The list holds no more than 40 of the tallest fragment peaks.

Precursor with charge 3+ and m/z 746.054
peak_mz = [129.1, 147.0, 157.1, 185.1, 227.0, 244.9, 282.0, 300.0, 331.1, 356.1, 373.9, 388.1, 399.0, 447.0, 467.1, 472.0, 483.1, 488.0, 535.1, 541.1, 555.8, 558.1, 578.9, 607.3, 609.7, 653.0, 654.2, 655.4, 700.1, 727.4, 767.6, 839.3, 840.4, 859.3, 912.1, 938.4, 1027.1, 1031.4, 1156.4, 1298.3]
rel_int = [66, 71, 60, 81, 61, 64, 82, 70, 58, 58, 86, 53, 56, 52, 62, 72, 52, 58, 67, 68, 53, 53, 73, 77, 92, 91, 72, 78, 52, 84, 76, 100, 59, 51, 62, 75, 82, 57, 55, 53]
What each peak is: 147.0: y1, 541.1: y5, 912.1: y8, 1156.4: y10, 1298.3: y12, 185.1: b2, 472.0: b5, 839.3: b9, 938.4: b10, 727.4: b15²⁺, 157.1: a2, 840.4: b9 13C
Assignment: LASEAKPAAVAAEN[+0.9840]EEIGSHIK [good, 95%]
Formula: C96H158N26O35
Theoretical neutral mass: 2235.1383 Da
Cleavages seen: 9 of 21
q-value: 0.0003
From protein: Talin-1 (TLN1, Q9Y490)
Organism: Homo sapiens
Precursor neutral mass: 2235.140 Da

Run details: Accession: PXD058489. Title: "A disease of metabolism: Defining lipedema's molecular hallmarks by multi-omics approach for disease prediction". organism=Homo sapiens. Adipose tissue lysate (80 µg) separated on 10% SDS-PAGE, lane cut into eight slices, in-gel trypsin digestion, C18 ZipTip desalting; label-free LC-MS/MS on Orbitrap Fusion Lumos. Conditions of this sample: run type: fraction series; material: subcutaneous adipose tissue; fraction: gel slice 1. Peptides were produced with trypsin as the protease. Acquired on Orbitrap Fusion Lumos. MS2 resolution: low (0.5 m/z tolerance).